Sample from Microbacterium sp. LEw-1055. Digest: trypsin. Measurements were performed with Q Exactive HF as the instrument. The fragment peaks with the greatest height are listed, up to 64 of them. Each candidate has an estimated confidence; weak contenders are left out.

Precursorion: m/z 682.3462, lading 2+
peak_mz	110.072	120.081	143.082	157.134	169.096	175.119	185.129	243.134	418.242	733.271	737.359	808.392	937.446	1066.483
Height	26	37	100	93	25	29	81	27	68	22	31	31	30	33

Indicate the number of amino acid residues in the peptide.
Length: 13 residues.

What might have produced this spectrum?
ALIEEAGFDGSVR
Estimated confidence: high, 99%

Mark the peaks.
immonium F 120.081
a2 157.134
y1 175.119
b2 185.129
int IE 243.134
y4 418.242
y7 737.359
y8 808.392
y9 937.446
y10 1066.483

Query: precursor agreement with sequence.
The m/z calculates to 682.3462, so the error is -0.1 ppm.

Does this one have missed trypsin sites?
It has none.